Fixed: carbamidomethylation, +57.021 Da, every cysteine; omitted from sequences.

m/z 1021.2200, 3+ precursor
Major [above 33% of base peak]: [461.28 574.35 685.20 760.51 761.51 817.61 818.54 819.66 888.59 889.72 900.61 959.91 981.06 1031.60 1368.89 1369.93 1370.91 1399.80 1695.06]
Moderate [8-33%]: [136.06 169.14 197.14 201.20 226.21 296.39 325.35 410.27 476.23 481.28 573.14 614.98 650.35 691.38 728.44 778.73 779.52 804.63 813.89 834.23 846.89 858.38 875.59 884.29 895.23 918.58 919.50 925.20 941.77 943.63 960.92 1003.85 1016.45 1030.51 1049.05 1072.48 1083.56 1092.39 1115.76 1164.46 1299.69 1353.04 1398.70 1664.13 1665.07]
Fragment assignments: y5 = 461.28, y6 = 574.35, y9 = 817.61, y10 = 888.59, y12 = 1030.51, y16 = 1368.89, y16++ = 685.20, y19 = 1664.13, b4 = 325.35, b10 = 918.58, b14++ = 614.98, b15 = 1299.69, b16 = 1398.70, b23++ = 1016.45, b33-H2O++ = 1399.80, y8 or b8 = 760.51, b22++ or y11 = 959.91, imm(Y) = 136.06, y9 13C = 818.54, y16 13C = 1369.93, y19 13C = 1665.07
Proposed peptide: GGLPSYQGSAPVGGAVPVVPGALAAAGSVLSAGAR - 90%
Modified residues: none
Theoretical neutral mass: 3060.6356 Da
Precursor mass error: +0.8 ppm
Cleavages seen: 11 of 34
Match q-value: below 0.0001
From protein: AP2 domain transcription factor AP2VIIa-5 (AP2VIIA5, S8F2U2)
Position in protein: 1635-1669
Taxon: Toxoplasma gondii
Observed mass: 3060.638 Da
Order taken from the database: G1-P4, S5-A10, P11-G14, P17-V19, P20-L23, G27-V29, S31-R35

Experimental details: The sample is from Toxoplasma gondii. Proteolytic enzyme: trypsin. Instrument for these spectra: Orbitrap Eclipse. MS2 resolution: low (0.5 m/z tolerance).